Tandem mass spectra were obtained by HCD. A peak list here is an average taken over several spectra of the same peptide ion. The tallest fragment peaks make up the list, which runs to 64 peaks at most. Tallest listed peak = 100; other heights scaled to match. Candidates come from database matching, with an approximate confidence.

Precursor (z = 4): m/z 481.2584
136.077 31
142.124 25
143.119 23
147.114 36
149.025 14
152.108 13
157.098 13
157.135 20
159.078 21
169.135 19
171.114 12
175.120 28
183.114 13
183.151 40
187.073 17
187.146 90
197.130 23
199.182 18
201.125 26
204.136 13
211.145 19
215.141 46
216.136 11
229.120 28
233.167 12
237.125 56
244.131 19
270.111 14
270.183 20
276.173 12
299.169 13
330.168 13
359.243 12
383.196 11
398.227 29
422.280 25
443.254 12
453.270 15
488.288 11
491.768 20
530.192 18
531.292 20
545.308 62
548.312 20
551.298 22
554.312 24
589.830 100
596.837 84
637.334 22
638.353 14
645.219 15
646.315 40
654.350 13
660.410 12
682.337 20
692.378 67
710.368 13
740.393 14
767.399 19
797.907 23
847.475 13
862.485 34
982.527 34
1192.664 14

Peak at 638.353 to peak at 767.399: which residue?
Delta = 129.046; match: glutamate (E) (residue mass 129.043).

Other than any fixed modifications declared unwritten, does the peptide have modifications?
The answer is no.

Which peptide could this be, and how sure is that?
LTLDATDPLSKETDFKK
Est. probability: 99%

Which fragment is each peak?
187.146: a2, 596.837: y10++, 215.141: b2, 147.114: y1, 982.527: y8, 398.227: y10+++, 422.280: y3, 197.130: b2-H2O, 797.907: y14++, 491.768: y8++, 548.312: y9++, 767.399: y6, 740.393: y13++, 638.353: y5, 1192.664: y10, 330.168: TLD internal, 654.350: y11++, 299.169: y7+++, 443.254: b4

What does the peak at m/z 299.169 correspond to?
The peak at m/z 299.169 is the ion y7+++, which here means the last 7 residues (KETDFKK), charge 3+.

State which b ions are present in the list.
b2 and b4.

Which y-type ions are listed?
y1, y3, y5, y6, y7, y8, y9, y10, y11, y13 and y14.